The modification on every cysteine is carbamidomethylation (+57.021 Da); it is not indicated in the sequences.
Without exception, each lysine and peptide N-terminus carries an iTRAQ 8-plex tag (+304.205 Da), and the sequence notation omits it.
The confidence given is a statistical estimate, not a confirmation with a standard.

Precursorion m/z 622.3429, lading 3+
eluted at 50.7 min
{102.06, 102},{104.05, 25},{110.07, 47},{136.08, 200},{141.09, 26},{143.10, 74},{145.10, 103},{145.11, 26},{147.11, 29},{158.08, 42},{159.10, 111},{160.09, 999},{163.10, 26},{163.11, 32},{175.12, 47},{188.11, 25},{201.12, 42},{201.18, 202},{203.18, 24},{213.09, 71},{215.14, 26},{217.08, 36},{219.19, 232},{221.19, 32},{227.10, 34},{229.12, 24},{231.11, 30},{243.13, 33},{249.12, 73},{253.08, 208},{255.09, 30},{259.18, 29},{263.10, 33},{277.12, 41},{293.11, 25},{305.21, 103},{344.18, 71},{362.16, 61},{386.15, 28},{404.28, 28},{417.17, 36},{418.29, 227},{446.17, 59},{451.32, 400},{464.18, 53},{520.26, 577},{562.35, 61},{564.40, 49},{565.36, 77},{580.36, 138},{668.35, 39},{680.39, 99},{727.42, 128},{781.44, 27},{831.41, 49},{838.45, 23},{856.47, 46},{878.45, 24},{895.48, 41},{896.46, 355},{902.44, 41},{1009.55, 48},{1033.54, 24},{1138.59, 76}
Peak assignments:
  451.32 y1
  580.36 y2
  727.42 y3
  856.47 y4
  418.29 b1
  565.36 b2
  680.39 b3
  781.44 b4
  896.46 b5
  1009.55 b6
  1138.59 b7
  562.35 y2-H2O
  838.45 y4-H2O
  878.45 b5-H2O
  102.06 imm E
  305.21 cleaved tag
Best candidate: LFDTDIEFEK (99%)
Elemental formula: C72[13C]14H133N17[15N]2O26
Calculated mass: 1864.0080 Da
From protein: Putative transducin beta-like protein 2 (C7M84_024951, A0A3R7MNN4)
Taxon: Penaeus vannamei
Order not shown by the fragments: none

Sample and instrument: The biological material was derived from Penaeus vannamei. The sample: material: hepatopancreas; treatment: white spot syndrome virus infection; time: 12 h post infection. Digestion protease: trypsin. Data were collected on Q Exactive HF.